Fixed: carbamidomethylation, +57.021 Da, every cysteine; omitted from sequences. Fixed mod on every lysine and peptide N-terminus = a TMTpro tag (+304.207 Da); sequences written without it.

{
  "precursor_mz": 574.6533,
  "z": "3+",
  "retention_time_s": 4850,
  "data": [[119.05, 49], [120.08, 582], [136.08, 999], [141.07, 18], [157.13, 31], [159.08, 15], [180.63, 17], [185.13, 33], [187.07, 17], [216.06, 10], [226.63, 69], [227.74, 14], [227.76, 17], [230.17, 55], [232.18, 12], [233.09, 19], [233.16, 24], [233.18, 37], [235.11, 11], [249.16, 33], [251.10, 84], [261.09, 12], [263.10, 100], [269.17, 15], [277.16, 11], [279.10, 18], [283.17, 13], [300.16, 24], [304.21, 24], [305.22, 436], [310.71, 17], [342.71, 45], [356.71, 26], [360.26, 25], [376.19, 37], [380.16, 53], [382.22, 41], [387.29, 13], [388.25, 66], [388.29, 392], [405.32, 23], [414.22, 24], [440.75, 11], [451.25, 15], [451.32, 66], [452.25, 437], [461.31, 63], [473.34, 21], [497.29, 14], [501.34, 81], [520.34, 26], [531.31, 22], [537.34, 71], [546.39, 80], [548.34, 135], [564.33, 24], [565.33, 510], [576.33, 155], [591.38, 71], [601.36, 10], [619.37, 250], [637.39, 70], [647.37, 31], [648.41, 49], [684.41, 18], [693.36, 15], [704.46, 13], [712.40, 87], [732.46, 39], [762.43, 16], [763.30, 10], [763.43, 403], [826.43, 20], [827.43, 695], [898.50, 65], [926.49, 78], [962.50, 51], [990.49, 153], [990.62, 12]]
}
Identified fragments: 451.32 y1 +K, 548.34 y2 +D[Dehydrated], 619.37 y3 +A, 732.46 y4 +L, 452.25 b1 +M[Oxidation], 565.33 b2 +L, 712.40 b3 +F, 827.43 b4 +D, 990.49 b5 +Y, 531.31 y2-17, 601.36 y3-18, 501.34 b2-64, 648.41 b3-64, 763.43 b4-64, 926.49 b5-64, 537.34 a2, 684.41 a3, 962.50 a5, 157.13 LA-28 internal, 185.13 LA internal, 235.11 FD-28 internal, 249.16 YL-28 internal, 251.10 DY-28 internal, 263.10 FD internal, 277.16 YL internal, 279.10 DY internal, 376.19 LFD internal, 120.08 imm. F, 136.08 imm. Y, 305.22 whole tag
Best candidate: M[Oxidation]LFDYLAD[Dehydrated]K
Assignment confidence: 90%
Other possibilities: none
Calculated mass: 1720.9355 Da; Explained intensity: 74%; Measured neutral mass: 1720.938 Da; Residues whose order the peaks leave open: none

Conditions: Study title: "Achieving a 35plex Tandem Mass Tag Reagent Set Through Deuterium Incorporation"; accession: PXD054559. The sample originates from Homo sapiens. Recorded for this sample: material: cells. Proteolysis: trypsin. The spectra were recorded with HCD fragmentation.